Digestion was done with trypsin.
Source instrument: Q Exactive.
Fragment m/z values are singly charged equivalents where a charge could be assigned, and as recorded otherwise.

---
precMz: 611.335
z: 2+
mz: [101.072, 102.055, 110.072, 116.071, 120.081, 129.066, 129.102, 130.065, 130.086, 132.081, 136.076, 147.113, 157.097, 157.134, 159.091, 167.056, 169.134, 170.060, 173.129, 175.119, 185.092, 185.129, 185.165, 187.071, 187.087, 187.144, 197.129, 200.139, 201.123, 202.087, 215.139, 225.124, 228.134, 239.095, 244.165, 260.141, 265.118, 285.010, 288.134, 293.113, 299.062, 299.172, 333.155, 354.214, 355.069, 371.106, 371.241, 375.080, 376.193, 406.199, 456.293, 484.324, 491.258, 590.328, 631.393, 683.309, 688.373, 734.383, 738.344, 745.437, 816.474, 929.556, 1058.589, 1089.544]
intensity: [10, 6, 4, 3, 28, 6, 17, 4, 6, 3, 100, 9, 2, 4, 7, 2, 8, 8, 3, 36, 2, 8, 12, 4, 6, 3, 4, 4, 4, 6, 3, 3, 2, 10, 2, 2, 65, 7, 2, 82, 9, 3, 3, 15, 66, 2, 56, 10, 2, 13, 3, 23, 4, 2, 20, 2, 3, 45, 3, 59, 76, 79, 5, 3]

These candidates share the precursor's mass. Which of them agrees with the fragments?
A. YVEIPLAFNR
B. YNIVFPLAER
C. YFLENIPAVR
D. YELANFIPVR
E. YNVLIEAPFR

Answer: D

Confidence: 0.99
Labelled peaks: [(175.119, "y1"), (371.241, "y3"), (484.324, "y4"), (631.393, "y5"), (745.437, "y6"), (816.474, "y7"), (929.556, "y8"), (293.113, "b2"), (406.199, "b3"), (738.344, "b6"), (354.214, "y3-NH3"), (265.118, "a2"), (157.134, "internal LA-CO"), (169.134, "internal PV-CO"), (185.129, "internal LA"), (197.129, "internal PV"), (299.172, "internal LAN"), (333.155, "internal ANF"), (102.055, "immonium E"), (120.081, "immonium F"), (136.076, "immonium Y")]